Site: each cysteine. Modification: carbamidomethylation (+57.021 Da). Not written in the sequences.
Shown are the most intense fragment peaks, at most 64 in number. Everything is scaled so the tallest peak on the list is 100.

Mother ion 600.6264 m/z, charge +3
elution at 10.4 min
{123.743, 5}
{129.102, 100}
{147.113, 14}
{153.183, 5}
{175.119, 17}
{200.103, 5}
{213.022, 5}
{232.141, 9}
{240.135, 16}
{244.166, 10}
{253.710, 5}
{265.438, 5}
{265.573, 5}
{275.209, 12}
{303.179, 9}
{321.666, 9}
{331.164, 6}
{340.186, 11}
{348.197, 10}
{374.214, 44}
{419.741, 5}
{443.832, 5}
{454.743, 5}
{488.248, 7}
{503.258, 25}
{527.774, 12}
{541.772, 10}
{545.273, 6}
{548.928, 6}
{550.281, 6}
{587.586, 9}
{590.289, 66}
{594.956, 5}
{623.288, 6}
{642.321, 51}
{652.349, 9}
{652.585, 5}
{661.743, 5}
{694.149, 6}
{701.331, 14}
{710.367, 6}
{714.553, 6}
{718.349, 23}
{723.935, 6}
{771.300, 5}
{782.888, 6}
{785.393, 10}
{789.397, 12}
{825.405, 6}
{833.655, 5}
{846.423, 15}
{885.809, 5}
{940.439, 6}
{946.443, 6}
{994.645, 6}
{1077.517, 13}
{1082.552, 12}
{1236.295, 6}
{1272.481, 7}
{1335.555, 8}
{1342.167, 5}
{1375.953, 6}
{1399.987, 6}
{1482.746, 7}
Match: KEKEHASGSGAQSEAAGR
Certainty: confident, 99%
Mods: none
Monoisotopic mass: 1798.8558 Da
Bonds covered: 10 of 17
Species: Homo sapiens
Measured neutral mass: 1798.857 Da
What each peak is:
175.12	y1
200.10	int(AAG)
232.14	y2
240.14	b2-H2O
303.18	y3
374.21	y4
503.26	y5
541.77	b11^2
590.29	y6
594.96	prec-NH3^3
652.35	b5
701.33	y7-NH3
718.35	y7
789.40	y8
846.42	y9

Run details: Sample organism: Homo sapiens. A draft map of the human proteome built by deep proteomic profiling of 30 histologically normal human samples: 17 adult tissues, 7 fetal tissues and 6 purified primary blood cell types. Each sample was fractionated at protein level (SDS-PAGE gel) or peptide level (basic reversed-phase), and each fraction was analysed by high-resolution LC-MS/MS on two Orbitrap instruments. Experimental condition: clinical group: histologically normal; time: fetal; material: gut; extract: basic reversed-phase peptide fractionation; method: basic reversed-phase fractionation, LTQ Orbitrap Elite; fraction: 13. Protein cleavage by trypsin. The technique used to fragment the peptides was HCD.